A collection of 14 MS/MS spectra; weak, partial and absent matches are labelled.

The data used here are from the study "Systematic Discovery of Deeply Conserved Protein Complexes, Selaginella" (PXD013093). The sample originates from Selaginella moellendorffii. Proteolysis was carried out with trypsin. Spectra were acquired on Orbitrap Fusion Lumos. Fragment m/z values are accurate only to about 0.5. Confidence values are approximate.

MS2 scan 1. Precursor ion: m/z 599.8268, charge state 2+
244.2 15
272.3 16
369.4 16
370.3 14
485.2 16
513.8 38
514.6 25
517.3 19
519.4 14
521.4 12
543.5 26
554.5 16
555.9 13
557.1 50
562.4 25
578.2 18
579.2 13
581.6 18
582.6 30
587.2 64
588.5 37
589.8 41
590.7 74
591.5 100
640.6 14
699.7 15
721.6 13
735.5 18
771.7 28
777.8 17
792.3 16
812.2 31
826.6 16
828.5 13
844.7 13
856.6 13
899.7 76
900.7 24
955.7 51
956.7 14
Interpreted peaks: y2+ = 244.2; y5+ = 543.5; y7+ = 771.7; y8+ = 899.7; b7+ = 856.6; b8+ = 955.7; a2+ or y5++ = 272.3; precursor-H2O++ = 590.7; y8+ iso1 = 900.7; b8+ iso1 = 956.7
Assignment: WLQEVEAVPK (98%)
Mods: none
Precursor error: -0.3 ppm

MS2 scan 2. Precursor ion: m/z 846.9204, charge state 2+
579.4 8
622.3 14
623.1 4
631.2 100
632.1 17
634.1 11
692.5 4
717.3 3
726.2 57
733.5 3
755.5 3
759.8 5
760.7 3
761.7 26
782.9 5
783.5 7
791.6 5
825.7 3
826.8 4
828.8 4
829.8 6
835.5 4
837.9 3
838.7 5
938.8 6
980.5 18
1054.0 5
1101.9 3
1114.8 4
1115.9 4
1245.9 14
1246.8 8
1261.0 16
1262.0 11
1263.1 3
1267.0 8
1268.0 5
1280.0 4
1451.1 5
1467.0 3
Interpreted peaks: y5+ = 579.4; y6+ = 692.5; y7+ = 791.6; y11+ = 1245.9; y13++ = 733.5; b8+ = 755.5; y11+ iso1 = 1246.8
Assignment: GAVGYGSYFVLSVMDK (90%)
Mods: none
Precursor error: +2.0 ppm
Protein: Proteasome subunit beta (SELMODRAFT_165201, D8QT24)
Organism: Selaginella moellendorffii

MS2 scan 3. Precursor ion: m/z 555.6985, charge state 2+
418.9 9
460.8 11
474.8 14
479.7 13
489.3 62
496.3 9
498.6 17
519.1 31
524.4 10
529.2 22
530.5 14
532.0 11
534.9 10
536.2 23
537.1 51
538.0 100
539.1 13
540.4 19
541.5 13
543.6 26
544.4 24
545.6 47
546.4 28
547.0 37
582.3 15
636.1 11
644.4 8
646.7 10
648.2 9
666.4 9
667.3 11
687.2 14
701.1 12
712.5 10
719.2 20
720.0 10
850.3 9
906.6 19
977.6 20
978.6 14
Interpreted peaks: y5+ = 582.3; b5+ = 529.2; b6+ = 644.4; b8+ = 906.6; b9+ = 977.6; precursor-H2O++ = 547.0; b9+ iso1 = 978.6
Assignment: AAQEEDM(ox)DAD (90%)
Mods: oxidation on M7
Precursor error: +0.5 ppm
Protein: Proteasome subunit alpha type-3 (SELMODRAFT_270930, D8RLK8)
Organism: Selaginella moellendorffii

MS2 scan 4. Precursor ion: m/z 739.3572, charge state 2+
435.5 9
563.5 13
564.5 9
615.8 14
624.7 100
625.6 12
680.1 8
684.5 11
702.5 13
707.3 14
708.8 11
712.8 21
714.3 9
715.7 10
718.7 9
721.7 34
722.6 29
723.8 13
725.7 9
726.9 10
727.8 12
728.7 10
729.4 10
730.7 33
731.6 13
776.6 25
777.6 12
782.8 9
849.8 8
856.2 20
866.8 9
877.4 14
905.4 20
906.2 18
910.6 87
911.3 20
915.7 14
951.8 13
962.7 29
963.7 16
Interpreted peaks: y3+ = 435.5; y4+ = 563.5; y6+ = 776.6; y7+ = 962.7; y10++ = 624.7; b6+ = 702.5; b8+ = 915.7; precursor-H2O++ = 730.7; y6+ iso1 = 777.6; y7+ iso1 = 963.7
Assignment: DDPSTWNVQLFR (90%)
Mods: none
Precursor error: +0.1 ppm

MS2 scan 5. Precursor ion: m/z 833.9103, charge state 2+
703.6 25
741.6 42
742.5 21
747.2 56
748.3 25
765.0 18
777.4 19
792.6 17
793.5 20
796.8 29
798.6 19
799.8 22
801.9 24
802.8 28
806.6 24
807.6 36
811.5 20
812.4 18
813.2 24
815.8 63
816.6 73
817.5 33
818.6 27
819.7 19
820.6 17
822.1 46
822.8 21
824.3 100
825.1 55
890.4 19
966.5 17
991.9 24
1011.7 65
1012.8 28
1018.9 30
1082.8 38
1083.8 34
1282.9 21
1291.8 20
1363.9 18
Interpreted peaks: y7+ = 741.6; y10+ = 1011.7; y11+ = 1082.8; y13+ = 1282.9; y16++ = 798.6; b13+ = 1291.8; y7+ iso1 = 742.5; y10+ iso1 = 1012.8
Assignment: AIAEAEAGNVM(ox)AFATGK (90%)
Mods: oxidation on M11
Precursor error: +1.7 ppm
Protein: DEAD-box RNA helicase (SELMODRAFT_168957, D8QQR1)
Organism: Selaginella moellendorffii

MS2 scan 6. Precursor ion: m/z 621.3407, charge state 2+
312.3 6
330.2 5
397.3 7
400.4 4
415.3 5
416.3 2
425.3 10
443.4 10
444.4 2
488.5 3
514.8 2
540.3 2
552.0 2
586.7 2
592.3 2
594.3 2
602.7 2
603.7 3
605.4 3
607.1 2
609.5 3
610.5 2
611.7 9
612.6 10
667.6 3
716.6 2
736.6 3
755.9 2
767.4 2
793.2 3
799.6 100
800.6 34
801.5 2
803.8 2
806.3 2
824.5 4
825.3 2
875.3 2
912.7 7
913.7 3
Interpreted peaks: y4+ = 488.5; y7+ = 799.6; y7++ = 400.4; y8+ = 912.7; b3+ = 330.2; b4+ = 443.4; b3-H2O+ = 312.3; b4-H2O+ = 425.3; b7-H2O+ = 736.6; a4+ = 415.3; precursor-H2O++ = 612.6; b4+ iso1 = 444.4; y7+ iso1 = 800.6; y8+ iso1 = 913.7
Assignment: ESLLPDVDVVR (90%)
Mods: none
Precursor error: +0.4 ppm

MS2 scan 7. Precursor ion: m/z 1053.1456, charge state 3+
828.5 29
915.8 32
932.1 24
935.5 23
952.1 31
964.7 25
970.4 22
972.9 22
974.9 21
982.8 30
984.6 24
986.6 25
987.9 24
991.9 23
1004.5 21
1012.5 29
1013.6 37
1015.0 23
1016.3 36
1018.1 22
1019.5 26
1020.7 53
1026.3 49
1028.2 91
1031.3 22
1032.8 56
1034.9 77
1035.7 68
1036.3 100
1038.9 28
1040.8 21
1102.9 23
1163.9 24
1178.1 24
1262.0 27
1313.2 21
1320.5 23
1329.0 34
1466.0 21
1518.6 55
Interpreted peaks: y17++ = 915.8; y20++ = 1036.3; b20++ = 1032.8; b9-H2O+ = 970.4
Assignment: EVEDSELADVAAVSAGNNYEIGDM(ox)IAEAMK (35%); EVEDSELADVAAVSAGNNYEIGDMIAEAM(ox)K (25%); another sequence or form (40%)
The fragments leave the site open.

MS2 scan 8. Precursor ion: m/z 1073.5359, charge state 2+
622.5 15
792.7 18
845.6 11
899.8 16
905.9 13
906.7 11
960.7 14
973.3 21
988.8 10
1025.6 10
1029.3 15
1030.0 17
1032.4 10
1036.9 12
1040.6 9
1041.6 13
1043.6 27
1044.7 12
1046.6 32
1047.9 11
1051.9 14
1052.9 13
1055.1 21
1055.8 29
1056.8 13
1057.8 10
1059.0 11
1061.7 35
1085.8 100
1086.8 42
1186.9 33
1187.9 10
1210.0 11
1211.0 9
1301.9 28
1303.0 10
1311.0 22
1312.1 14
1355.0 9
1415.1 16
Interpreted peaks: y5+ = 622.5; y7+ = 792.7; y9+ = 988.8; y10+ = 1085.8; y11+ = 1186.9; y12+ = 1301.9; y13+ = 1415.1; b8+ = 845.6; b9+ = 960.7; b10+ = 1061.7; b13+ = 1355.0; b10-H2O+ = 1043.6; b10-H2O+ iso1 = 1044.7; y10+ iso1 = 1086.8; y11+ iso1 = 1187.9; y12+ iso1 = 1303.0
Assignment: ADVTDTELDTPPVAVYAVNR (90%)
Mods: none
Precursor error: -0.8 ppm

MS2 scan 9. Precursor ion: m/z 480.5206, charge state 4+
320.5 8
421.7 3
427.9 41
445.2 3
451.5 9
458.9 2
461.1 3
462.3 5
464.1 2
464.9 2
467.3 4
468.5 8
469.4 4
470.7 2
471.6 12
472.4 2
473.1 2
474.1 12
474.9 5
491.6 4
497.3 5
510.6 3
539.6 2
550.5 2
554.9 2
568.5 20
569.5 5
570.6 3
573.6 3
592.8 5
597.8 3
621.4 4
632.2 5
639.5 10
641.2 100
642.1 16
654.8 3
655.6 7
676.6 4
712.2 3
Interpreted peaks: y12++ = 641.2; y12+++ = 427.9; y13++ = 676.6; y13+++ = 451.5; b5+ = 497.3; b6+ = 568.5; b7+ = 639.5; y4-NH3+ = 468.5; b6+ iso1 = 569.5
Assignment: (ac)-SKPAAAAPSDPSKPSKPLK (90%)
Mods: acetylation on the N-terminus
Precursor error: +0.5 ppm

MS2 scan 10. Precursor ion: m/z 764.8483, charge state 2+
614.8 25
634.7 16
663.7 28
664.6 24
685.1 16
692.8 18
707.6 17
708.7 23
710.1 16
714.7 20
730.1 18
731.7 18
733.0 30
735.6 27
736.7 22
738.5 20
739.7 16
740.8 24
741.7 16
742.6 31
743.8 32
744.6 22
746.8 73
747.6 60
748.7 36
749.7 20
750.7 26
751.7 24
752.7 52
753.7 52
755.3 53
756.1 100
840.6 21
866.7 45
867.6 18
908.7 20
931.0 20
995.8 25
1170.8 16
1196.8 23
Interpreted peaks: y6+ = 735.6; y7+ = 866.7; y8+ = 995.8; y10+ = 1196.8; b11+ = 1170.8; precursor-H2O++ = 756.1; y7+ iso1 = 867.6
Assignment: SGGMSNEMYNVIAR (50%); SGGMSNEMYNVLAR (50%)
These differ only by I and L, which have the same mass.

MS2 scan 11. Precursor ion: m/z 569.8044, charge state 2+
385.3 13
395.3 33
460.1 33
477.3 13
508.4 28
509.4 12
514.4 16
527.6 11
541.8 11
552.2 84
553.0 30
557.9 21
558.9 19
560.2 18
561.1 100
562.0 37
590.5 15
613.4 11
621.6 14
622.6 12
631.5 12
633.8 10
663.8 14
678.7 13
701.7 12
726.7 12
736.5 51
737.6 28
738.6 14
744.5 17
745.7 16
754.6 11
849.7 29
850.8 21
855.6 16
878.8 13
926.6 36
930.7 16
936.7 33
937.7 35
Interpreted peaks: y3+ = 395.3; y4+ = 508.4; y5+ = 621.6; y6+ = 736.5; y7+ = 849.7; y8+ = 936.7; b6+ = 631.5; b7+ = 744.5; b4-H2O+ = 385.3; b6-H2O+ = 613.4; precursor-H2O++ = 561.1; y4+ iso1 = 509.4; y6+ iso1 = 737.6
Assignment: DSSLDIITFK (99%)
Mods: none
Precursor error: +2.2 ppm

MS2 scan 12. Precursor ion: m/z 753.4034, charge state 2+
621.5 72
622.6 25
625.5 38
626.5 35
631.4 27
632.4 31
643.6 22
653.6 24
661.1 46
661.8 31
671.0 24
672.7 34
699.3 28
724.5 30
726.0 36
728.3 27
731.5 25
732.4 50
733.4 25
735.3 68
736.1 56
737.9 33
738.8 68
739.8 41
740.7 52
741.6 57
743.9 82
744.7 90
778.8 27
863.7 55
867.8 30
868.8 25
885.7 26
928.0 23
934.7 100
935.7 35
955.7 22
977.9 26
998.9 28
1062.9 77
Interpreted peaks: y5+ = 621.5; y7+ = 863.7; y8+ = 934.7; y9+ = 1062.9; b6+ = 643.6; b8+ = 885.7; b9-NH3+ = 955.7; precursor-H2O++ = 744.7; y5+ iso1 = 622.6; y8+ iso1 = 935.7
Assignment: ENSLQALESFVLR (90%)
Mods: none
Precursor error: +2.4 ppm
Protein: Cullin-associated NEDD8-dissociated protein 1 (SELMODRAFT_142797, D8QSE9)
Organism: Selaginella moellendorffii

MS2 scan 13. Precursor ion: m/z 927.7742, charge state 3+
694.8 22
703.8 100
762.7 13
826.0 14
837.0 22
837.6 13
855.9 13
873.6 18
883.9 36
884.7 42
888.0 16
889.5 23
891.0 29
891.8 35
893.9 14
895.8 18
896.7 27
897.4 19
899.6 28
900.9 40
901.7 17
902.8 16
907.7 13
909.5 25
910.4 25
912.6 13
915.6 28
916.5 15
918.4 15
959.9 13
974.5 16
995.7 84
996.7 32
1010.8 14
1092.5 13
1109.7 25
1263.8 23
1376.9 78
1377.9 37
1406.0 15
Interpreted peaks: y9+ = 995.7; y10+ = 1109.7; y13+ = 1406.0; y13++ = 703.8; y19++ = 1010.8; y20++ = 1092.5; b6+ = 762.7; b11+ = 1263.8; b12+ = 1376.9; b15++ = 837.0; y9+ iso1 = 996.7; b12+ iso1 = 1377.9
Assignment: VLEEQYGGEEELPQANPGFNNTAFK (90%)
Mods: none
Precursor error: +2.8 ppm

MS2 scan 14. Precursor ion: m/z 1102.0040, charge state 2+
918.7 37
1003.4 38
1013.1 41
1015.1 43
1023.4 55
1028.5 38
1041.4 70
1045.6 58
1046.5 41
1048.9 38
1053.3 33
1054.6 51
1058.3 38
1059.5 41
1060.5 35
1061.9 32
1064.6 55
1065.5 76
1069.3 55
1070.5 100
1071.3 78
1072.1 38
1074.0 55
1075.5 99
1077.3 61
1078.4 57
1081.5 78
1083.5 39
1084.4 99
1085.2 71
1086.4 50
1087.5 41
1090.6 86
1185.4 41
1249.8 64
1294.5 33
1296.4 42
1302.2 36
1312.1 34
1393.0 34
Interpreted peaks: y9+ = 1045.6; y9+ iso1 = 1046.5
Assignment: TGPSQEEIDNSSFSM(ox)VFVGR (60%); another sequence or form (40%)